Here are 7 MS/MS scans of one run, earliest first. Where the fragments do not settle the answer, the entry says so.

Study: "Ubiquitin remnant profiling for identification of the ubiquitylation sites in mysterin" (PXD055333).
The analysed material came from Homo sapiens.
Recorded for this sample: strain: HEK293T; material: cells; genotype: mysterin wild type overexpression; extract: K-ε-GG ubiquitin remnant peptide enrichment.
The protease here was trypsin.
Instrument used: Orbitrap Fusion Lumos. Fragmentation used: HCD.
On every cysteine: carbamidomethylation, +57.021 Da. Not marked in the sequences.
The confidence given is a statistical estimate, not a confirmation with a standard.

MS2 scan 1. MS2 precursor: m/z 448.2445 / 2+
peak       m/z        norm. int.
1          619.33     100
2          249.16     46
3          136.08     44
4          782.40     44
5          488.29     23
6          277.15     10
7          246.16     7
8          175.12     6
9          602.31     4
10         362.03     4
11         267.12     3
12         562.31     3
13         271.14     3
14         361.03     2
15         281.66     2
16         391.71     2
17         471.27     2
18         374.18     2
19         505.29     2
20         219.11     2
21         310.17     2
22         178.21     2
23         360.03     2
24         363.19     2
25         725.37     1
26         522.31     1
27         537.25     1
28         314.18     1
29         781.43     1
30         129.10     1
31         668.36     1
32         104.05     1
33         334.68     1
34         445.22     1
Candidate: not identified

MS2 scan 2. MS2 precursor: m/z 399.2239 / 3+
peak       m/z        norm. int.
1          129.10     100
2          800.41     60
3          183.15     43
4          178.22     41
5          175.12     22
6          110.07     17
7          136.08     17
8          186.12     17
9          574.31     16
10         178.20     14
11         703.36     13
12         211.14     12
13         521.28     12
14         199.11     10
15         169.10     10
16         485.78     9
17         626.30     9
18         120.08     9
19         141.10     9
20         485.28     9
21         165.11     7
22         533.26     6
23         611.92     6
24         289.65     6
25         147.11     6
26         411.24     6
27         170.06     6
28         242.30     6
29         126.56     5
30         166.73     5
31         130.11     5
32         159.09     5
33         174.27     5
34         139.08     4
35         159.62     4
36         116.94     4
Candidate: GKPLPEYHVR (confidence 95%)
Fragment assignments: y6 (800.41) | y1 (175.12) | immonium H (110.07) | immonium Y (136.08) | b2 (186.12) | y4 (574.31) | y5 (703.36) | b2-NH3 (169.10) | y3 (411.24)

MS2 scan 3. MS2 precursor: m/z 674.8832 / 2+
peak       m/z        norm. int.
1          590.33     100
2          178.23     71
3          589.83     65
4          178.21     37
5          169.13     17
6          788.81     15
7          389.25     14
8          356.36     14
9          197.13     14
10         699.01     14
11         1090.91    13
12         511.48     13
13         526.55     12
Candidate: no confident match

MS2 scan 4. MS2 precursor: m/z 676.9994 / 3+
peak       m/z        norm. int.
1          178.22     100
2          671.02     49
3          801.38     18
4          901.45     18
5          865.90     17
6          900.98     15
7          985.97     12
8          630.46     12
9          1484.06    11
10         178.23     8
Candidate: GAVAEDGDELRTEPEAK[GG]K (confidence 50%); GAVAEDGDELRTEPEAKK[GG] (confidence 5%)
Positional isomers that this scan does not fully resolve.
Fragment assignments (first sequence): y13++ (801.38) | y15++ (901.45)

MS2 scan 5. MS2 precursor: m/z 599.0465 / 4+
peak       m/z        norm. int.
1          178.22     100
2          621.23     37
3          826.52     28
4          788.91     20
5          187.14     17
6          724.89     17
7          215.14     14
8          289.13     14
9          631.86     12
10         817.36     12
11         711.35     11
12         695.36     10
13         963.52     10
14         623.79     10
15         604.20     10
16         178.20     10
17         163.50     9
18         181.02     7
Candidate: NPMDYPVEDAFCKPQLVK[GG]K (confidence 55%)
Fragment assignments: b5 (621.23) | y6 (826.52) | y12++ (788.91) | b7 (817.36) | b5-NH3 (604.20)

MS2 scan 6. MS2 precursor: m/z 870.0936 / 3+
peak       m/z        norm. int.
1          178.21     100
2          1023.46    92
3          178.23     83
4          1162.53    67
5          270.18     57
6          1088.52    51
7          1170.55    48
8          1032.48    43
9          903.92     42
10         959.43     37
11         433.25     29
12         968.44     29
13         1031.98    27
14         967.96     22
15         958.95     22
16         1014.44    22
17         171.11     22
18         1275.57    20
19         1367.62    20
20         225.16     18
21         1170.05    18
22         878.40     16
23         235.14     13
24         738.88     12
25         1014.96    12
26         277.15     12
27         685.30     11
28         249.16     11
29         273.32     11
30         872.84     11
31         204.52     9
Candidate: GLVYIQQTDDSLIHFCWK[GG]DR (confidence 90%)
Fragment assignments: y15-NH3++ (1023.46) | y7 (1162.53) | b3 (270.18) | y16++ (1088.52) | y17++ isotope (1170.55) | y15++ isotope (1032.48) | y13++ (903.92) | y14-NH3++ (959.43) | b4 (433.25) | y15++ (1031.98) | y14++ (967.96) | y14-H2O++ (958.95) | b2 (171.11) | y17++ (1170.05) | y5 (878.40) | internal-YI (277.15) | internal-YI-CO (249.16)

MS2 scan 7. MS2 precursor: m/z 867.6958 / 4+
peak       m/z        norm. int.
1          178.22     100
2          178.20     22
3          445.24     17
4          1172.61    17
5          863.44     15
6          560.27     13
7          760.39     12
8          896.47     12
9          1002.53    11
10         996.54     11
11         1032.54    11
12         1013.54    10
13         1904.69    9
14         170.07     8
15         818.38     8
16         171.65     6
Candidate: no reliable match